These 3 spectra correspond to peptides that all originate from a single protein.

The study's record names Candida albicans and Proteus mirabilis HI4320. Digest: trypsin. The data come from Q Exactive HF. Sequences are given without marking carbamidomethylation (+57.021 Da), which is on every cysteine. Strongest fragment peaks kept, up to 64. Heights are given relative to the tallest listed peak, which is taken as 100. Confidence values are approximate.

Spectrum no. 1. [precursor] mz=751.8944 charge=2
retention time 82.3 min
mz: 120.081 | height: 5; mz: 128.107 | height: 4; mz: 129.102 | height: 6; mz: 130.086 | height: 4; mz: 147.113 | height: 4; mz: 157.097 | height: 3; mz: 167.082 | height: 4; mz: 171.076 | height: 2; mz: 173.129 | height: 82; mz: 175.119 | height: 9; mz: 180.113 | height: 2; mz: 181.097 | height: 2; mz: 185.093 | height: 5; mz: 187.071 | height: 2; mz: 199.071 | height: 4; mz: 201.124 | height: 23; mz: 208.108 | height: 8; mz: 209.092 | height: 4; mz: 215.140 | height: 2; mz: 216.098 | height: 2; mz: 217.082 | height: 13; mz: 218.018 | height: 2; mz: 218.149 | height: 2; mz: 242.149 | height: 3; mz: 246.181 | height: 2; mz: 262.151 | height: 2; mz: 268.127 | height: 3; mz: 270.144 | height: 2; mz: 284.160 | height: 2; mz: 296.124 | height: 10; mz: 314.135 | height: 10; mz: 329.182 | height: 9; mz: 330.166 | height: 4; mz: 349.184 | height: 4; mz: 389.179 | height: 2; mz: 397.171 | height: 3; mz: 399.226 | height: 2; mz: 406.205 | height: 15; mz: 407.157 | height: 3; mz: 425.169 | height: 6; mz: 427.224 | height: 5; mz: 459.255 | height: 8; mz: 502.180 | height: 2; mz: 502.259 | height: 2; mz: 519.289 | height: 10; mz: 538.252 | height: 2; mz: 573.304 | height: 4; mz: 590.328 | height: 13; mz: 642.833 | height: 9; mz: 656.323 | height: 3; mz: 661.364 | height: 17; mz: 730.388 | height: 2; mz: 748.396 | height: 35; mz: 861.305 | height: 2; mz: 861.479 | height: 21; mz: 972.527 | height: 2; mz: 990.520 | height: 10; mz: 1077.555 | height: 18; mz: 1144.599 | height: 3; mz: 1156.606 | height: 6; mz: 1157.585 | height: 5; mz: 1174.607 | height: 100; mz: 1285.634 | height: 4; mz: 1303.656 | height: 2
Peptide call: SIQPSELSAALGSSR [confident]
What each peak is: 1174.607 (y12), 173.129 (a2), 748.396 (y8), 201.124 (b2), 861.479 (y9), 1077.555 (y11), 661.364 (y7), 406.205 (y4), 217.082 (SE internal), 590.328 (y6), 519.289 (y5), 296.124 (PSE-H2O internal), 314.135 (PSE internal), 990.520 (y10), 175.119 (y1), 642.833 (y13-H2O(2+)), 329.182 (b3), 1156.606 (y12-H2O), 185.093 (PS internal), 1157.585 (y12-NH3), 330.166 (SEL internal), 1285.634 (y13-NH3), 573.304 (y6-NH3), 199.071 (SE-H2O internal), 167.082 (PS-H2O internal), 349.184 (y3), 242.149 (IQ internal), 157.097 (PS-CO internal), 262.151 (y2), 502.259 (y5-NH3), 730.388 (y8-H2O), 389.179 (y4-NH3)

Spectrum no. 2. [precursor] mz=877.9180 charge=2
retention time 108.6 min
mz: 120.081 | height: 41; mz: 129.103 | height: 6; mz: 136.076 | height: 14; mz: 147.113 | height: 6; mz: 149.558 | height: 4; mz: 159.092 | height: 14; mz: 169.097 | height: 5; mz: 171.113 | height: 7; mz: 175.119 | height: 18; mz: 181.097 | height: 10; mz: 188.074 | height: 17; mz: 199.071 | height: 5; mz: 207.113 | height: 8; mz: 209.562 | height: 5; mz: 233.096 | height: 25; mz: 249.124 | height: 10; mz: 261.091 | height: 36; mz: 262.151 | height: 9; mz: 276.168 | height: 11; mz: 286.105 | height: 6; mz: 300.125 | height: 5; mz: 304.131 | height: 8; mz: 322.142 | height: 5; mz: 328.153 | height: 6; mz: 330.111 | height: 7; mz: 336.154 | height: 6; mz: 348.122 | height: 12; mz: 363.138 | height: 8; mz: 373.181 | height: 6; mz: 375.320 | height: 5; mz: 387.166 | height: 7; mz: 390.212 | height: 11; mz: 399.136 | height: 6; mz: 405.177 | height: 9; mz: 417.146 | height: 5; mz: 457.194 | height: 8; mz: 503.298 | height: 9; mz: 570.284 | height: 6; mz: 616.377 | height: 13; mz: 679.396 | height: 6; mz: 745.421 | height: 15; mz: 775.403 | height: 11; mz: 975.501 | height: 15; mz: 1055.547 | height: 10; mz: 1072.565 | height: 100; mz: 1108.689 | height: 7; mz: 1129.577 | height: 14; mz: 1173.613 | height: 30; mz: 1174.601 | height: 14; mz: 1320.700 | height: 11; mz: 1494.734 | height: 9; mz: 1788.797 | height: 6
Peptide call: MESSFTPTEELLNTR [confident]
What each peak is: 1072.565 (y9), 120.081 (F immonium), 261.091 (b2), 1173.613 (y10), 233.096 (a2), 175.119 (y1), 745.421 (y6), 975.501 (y8), 616.377 (y5), 348.122 (b3), 390.212 (y3), 1320.700 (y11), 276.168 (y2), 249.124 (FT internal), 1055.547 (y9-NH3), 1494.734 (y13), 503.298 (y4), 304.131 (SSF-H2O internal), 457.194 (PTEE internal), 330.111 (b3-H2O), 336.154 (SFT internal), 373.181 (y3-NH3), 328.153 (PTE internal), 417.146 (b4-H2O), 322.142 (SSF internal)

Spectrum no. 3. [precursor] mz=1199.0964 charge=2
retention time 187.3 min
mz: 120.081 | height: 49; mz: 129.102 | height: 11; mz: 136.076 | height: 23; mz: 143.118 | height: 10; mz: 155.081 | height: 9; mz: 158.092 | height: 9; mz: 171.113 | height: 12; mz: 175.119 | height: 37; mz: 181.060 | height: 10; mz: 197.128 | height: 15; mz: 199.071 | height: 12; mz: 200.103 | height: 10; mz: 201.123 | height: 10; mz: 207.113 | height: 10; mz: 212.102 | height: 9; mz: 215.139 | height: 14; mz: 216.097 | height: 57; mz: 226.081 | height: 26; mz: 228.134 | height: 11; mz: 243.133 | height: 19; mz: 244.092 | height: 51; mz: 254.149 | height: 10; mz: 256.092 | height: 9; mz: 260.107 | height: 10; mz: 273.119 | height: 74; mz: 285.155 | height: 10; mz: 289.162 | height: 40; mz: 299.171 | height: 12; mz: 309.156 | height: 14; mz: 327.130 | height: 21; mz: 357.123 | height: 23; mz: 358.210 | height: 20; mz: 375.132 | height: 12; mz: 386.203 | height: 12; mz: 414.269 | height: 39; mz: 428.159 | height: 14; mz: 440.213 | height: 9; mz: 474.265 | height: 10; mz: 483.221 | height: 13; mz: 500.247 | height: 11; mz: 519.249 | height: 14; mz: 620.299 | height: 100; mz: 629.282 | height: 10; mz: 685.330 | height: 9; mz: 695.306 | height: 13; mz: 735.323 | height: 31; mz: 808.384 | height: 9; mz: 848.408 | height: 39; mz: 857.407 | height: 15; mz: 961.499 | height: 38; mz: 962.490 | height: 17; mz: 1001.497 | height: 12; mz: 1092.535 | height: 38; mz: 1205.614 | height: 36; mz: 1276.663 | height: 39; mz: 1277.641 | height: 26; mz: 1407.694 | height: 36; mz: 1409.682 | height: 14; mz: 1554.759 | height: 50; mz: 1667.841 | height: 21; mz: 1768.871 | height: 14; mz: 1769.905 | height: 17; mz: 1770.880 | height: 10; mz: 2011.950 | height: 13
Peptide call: SQGINETLFMALMILDTTENR [confident]
What each peak is: 620.299 (y5), 273.119 (b3), 216.097 (b2), 244.092 (NE internal), 1554.759 (y13), 120.081 (F immonium), 289.162 (y2), 1276.663 (y11), 848.408 (y7), 961.499 (y8), 1092.535 (y9), 175.119 (y1), 1205.614 (y10), 1407.694 (y12), 735.323 (y6), 226.081 (NE-H2O internal), 1667.841 (y14), 358.210 (a4), 197.128 (TL-H2O internal), 1768.871 (y15), 215.139 (TL internal), 519.249 (y4), 483.221 (b5-NH3), 2011.950 (y17), 171.113 (GI internal), 299.171 (QGI internal), 199.071 (b2-NH3), 386.203 (b4), 228.134 (IN internal), 500.247 (b5), 285.155 (GIN internal), 143.118 (GI-CO internal), 629.282 (b6), 256.092 (b3-NH3), 158.092 (y1-NH3)

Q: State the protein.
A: MarR-family transcriptional regulator (emrR, B4EUY8, Proteus mirabilis).

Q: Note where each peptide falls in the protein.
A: MESSFTPTEELLNTR (1-15), SQGINETLFMALMILDTTENR (54-74), SIQPSELSAALGSSR (75-89).

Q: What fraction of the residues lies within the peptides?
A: Of the 175 residues in the protein, the peptides cover 51, or 29%.